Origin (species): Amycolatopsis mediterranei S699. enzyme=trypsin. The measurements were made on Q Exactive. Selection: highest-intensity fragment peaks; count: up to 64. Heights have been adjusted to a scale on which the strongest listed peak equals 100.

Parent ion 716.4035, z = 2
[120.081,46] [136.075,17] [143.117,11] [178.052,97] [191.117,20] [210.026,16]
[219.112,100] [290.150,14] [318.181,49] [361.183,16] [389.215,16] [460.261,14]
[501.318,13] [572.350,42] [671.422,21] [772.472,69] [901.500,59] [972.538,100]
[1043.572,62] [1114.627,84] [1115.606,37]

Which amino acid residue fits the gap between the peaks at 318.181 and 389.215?
A difference of 71.034 is observed; it matches alanine (A), residue mass 71.037.

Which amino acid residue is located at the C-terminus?
It is arginine (R).

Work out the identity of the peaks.
501.318 -> y5 | 572.350 -> y6 | 671.422 -> y7 | 772.472 -> y8 | 901.500 -> y9 | 972.538 -> y10 | 1043.572 -> y11 | 1114.627 -> y12 | 219.112 -> b2 | 318.181 -> b3 | 389.215 -> b4 | 460.261 -> b5 | 191.117 -> a2 | 120.081 -> immonium F

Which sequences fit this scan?
* FAVAAAETVAAAALR, probability 99%

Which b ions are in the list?
b2, b3, b4 and b5.